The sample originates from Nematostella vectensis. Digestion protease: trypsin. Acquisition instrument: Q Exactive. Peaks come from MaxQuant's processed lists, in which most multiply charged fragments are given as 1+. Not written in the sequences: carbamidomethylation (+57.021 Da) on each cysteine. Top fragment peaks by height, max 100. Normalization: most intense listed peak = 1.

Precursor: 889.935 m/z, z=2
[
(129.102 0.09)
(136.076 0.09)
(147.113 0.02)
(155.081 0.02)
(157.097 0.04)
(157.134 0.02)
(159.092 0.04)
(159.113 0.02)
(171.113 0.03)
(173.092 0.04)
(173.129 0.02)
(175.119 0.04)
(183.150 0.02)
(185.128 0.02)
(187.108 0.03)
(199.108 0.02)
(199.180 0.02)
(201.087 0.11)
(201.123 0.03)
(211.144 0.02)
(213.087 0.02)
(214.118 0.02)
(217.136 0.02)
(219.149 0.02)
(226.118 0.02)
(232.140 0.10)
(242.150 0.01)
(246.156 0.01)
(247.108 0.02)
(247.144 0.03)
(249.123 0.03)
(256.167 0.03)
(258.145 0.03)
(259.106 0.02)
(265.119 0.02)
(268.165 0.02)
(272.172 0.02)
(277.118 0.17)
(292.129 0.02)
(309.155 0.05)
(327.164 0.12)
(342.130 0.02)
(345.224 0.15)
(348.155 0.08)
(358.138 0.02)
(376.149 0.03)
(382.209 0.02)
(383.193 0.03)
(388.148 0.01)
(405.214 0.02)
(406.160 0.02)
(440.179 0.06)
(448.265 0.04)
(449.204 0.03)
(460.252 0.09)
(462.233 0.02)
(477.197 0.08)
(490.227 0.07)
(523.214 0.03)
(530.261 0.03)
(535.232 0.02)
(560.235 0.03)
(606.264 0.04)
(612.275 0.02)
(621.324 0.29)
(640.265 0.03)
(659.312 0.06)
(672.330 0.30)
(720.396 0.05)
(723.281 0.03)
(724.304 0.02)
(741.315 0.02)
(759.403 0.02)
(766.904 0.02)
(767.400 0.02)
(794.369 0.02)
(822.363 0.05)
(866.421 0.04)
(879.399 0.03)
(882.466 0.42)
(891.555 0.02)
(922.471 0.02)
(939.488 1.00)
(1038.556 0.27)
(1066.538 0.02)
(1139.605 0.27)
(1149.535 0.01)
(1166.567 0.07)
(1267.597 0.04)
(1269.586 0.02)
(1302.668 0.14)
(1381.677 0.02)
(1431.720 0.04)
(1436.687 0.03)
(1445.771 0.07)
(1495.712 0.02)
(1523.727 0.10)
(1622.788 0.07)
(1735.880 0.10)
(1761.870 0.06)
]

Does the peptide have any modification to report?
None to report.

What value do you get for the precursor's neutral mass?
In daltons, 1777.855, from (m/z − 1.00728) × 2.

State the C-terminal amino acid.
The residue is arginine (R).

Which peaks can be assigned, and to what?
175.119 y1 +R | 232.140 y2 +G | 345.224 y3 +L | 460.252 y4 +D | 672.330 y6 +PD | 882.466 y8 +PI | 939.488 y9 +G | 1038.556 y10 +V | 1139.605 y11 +T | 1302.668 y12 +Y | 1431.720 y13 +E | 201.087 b2 +AE | 348.155 b3 +F | 477.197 b4 +E | 640.265 b5 +Y | 741.315 b6 +T | 767.400 y7-18 | 922.471 y9-17 | 822.363 b7-18 | 173.092 a2 | 449.204 a4 | 129.102 internal VG-28 | 155.081 internal GP | 157.097 internal VG | 171.113 internal LG | 173.129 internal TV-28 | 183.150 internal PI-28 | 201.123 internal TV | 211.144 internal PI | 213.087 internal PD | 247.108 internal YT-18 | 249.123 internal EF-28 | 258.145 internal TVG | 259.106 internal EF-18 | 265.119 internal YT | 268.165 internal GPI | 277.118 internal EF | 388.148 internal EFE-18 | 406.160 internal EFE | 440.179 internal FEY | 136.076 immonium Y

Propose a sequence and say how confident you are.
AEFEYTVGPIPDDLGR, confident, 99%

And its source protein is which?
Alpha-mannosidase (NEMVEDRAFT_v1g244860, A7SFA1), residues 688 to 703.

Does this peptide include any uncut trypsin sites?
Count: 0.

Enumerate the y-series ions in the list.
y1, y2, y3, y4, y6, y8, y9, y10, y11, y12 and y13.

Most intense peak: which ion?
Assignment for m/z 939.488: y9, i.e. the last 9 residues (GPIPDDLGR), charge 1+.